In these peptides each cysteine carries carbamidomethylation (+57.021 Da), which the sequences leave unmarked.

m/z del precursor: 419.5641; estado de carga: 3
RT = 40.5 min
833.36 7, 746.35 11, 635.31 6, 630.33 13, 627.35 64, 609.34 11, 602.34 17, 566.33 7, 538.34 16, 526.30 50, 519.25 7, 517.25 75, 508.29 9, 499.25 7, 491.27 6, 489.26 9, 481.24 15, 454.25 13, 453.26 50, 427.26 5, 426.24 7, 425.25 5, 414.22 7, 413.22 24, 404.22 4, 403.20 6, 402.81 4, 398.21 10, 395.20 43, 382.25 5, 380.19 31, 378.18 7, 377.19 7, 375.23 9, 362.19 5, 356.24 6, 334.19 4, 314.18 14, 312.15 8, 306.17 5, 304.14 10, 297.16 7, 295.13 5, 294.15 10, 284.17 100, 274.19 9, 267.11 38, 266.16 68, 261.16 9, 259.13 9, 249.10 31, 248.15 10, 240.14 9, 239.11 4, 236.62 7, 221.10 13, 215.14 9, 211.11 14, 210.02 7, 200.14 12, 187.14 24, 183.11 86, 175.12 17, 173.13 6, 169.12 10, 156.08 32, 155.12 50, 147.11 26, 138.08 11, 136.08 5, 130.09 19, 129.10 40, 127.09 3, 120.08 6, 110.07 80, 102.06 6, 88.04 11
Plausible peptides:
* M(+15.99)RVNITLEHK [very strong]
Elemental formula: C53H93N17O16S
Calculated monoisotopic mass: 1255.6707 Da
Mass error: -0.2 ppm
Share of listed intensity explained: 47%
Bond coverage: 7 of 9
From protein: Large ribosomal subunit protein bL33C (rpmG3, P61360)
Location: 1-10
Neutral mass: 1255.670 Da
Residues the ladder does not order: M1-R2, V3-N4
Assigned peaks: {"147.11": "y1", "284.17": "y2", "413.22": "y3", "526.30": "y4", "627.35": "y5", "314.18": "y5^2+", "304.14": "b2", "517.25": "b4", "259.13": "b4^2+", "630.33": "b5", "130.09": "y1-NH3", "395.20": "y3-H2O", "508.29": "y4-H2O", "609.34": "y5-H2O", "453.26": "b4-CH4SO", "499.25": "b4-H2O", "414.22": "b7-NH3^2+", "489.26": "a4", "380.19": "internal LEH", "481.24": "internal TLEH", "102.06": "imm. E", "110.07": "imm. H"}

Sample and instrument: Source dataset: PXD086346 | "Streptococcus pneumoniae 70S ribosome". The sample was prepared from Streptococcus pneumoniae TIGR4. Sample details: strain: TIGR4; material: purified 70S ribosome; extract: in-gel trypsin digest, three gel slices. The peptides come from proteins digested with trypsin. Acquisition instrument: Q Exactive HF.